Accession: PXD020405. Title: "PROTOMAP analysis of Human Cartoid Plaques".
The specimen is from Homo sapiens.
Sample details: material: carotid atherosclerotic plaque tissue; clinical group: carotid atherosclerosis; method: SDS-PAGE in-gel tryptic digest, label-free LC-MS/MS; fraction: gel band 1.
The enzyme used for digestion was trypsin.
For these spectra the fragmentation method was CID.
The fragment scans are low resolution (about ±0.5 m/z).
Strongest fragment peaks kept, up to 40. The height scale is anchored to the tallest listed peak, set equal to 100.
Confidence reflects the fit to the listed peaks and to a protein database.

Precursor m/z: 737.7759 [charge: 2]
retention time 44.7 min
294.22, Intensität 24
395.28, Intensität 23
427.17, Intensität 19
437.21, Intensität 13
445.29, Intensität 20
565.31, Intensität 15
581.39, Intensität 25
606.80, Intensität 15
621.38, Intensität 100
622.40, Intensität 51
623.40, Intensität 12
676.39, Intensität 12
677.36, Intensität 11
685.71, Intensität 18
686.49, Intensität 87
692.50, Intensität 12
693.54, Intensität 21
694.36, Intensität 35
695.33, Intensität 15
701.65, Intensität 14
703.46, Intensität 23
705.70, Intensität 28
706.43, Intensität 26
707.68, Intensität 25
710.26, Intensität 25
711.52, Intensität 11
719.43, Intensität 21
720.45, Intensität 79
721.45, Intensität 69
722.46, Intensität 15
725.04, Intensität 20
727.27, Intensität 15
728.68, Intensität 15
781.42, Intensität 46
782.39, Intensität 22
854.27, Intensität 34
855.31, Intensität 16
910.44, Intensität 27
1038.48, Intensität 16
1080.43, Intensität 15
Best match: M[Oxidation]DC[Propionamide]QEC[Carbamidomethyl]PEGYR
Conf.: 90%
Other possibilities: -
PTMs: oxidation on M1, propionamide on C3 and carbamidomethylation on C6
Formula: C57H87N17O23S3
Precursor mass error: +3.4 ppm
Explained intensity: 42%
Annotated peaks: 621.38 is y5, 622.40 is y5 13C, 781.42 is y6, 694.36 is b5, 854.27 is b6, 910.44 is y7, 395.28 is y3, 782.39 is y6 13C, 855.31 is b6 13C, 1038.48 is y8, 695.33 is b5 13C, 728.68 is precursor-H2O^2, 606.80 is y9^2, 565.31 is b4, 1080.43 is b8, 437.21 is b3